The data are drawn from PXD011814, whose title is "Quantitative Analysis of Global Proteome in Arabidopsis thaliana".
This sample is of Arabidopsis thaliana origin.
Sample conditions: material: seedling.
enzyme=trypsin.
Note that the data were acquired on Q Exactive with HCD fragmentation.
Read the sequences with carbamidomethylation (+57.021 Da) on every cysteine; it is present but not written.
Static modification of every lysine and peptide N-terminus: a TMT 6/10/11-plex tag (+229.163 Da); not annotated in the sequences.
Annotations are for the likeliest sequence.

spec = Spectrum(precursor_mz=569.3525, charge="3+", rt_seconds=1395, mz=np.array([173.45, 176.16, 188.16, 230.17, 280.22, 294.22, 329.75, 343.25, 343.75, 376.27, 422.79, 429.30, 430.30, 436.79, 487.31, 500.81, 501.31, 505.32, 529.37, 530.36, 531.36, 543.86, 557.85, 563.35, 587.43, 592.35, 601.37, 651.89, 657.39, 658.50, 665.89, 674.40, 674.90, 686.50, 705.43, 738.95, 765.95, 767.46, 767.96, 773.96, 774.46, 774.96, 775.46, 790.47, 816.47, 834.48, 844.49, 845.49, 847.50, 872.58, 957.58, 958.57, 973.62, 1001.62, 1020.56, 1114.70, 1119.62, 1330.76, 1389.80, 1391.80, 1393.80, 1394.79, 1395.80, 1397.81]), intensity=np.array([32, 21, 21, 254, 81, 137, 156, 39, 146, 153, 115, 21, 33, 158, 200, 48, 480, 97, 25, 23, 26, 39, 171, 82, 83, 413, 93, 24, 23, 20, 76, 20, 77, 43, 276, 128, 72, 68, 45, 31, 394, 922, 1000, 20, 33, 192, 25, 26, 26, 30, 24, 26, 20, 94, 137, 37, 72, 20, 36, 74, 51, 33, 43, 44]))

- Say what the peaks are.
  376.27 -> y1, 505.32 -> y2, 592.35 -> y3, 705.43 -> y4, 834.48 -> y5, 1020.56 -> y6, 1119.62 -> y7, 294.22 -> b1 2+, 686.50 -> b2, 343.75 -> b2 2+, 872.58 -> b3, 436.79 -> b3 2+, 1001.62 -> b4, 501.31 -> b4 2+, 1114.70 -> b5, 557.85 -> b5 2+, 601.37 -> b6 2+, 1330.76 -> b7, 665.89 -> b7 2+, 816.47 -> y5-H2O, 658.50 -> a2, 973.62 -> a4, 563.35 -> prec-H2O 3+, 230.17 -> cleaved tag

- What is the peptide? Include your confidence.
  KVWEISEK
Probability correct: 99%

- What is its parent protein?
  Protochlorophyllide reductase B, chloroplastic (PORB, P21218), residues 389 to 396; the same sequence is also encoded elsewhere (other genes: 2).

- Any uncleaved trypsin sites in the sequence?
  1 skipped, after K1.

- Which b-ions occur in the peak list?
  b1, b2, b3, b4, b5, b6 and b7.